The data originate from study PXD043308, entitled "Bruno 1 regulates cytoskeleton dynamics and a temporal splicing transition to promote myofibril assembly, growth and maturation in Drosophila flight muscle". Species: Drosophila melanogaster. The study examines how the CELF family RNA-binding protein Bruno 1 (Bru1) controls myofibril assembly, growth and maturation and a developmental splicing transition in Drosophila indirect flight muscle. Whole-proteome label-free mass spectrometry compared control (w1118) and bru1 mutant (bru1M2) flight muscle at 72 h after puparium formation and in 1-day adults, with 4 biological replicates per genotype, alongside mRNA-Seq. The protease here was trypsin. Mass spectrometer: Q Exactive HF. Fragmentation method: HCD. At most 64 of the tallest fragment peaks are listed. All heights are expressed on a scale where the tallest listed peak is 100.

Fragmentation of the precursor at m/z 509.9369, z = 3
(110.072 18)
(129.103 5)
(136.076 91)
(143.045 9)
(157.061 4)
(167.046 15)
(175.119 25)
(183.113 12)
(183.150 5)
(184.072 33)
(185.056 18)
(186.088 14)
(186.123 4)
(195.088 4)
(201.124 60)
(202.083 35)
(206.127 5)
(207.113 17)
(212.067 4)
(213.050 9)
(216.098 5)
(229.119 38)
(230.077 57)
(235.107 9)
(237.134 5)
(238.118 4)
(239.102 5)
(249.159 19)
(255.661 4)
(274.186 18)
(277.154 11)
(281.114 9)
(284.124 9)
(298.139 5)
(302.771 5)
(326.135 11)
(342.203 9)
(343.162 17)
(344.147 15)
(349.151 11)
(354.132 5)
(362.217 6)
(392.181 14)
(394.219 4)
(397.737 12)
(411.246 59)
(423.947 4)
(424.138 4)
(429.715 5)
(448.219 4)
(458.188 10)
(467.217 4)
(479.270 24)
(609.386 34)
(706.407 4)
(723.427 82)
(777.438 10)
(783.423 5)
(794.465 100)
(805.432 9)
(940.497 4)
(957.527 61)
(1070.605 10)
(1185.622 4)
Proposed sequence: NDLDLYANVVHVR [0.99]
Modifications: none
Calculated monoisotopic mass: 1526.7841 Da
Bonds covered: 11 of 12
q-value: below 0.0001
Taxon: Drosophila melanogaster
Precursor neutral mass: 1526.789 Da
Peak annotations:
y1 +R: 175.119
y2 +V: 274.186
y3 +H: 411.246
y3^2: 206.127
y4^2 +V: 255.661
y5 +V: 609.386
y6 +N: 723.427
y6^2: 362.217
y7 +A: 794.465
y7^2: 397.737
y8 +Y: 957.527
y8^2: 479.270
y9 +L: 1070.605
b2 +ND: 230.077
b3 +L: 343.162
b4 +D: 458.188
y3-NH3: 394.219
y6-NH3: 706.407
y7-NH3: 777.438
y8-NH3: 940.497
b2-H2O: 212.067
b2-NH3: 213.050
b3-NH3: 326.135
a2: 202.083
internal-AN: 186.088
internal-DL-CO: 201.124
internal-YA-CO: 207.113
internal-DL: 229.119
internal-YA: 235.107
internal-VH: 237.134
internal-LY-CO: 249.159
internal-LY: 277.154
internal-LDL: 342.203
internal-DLD: 344.147
internal-YAN: 349.151
internal-DLY: 392.181
internal-YANV: 448.219
imm H: 110.072
imm Y: 136.076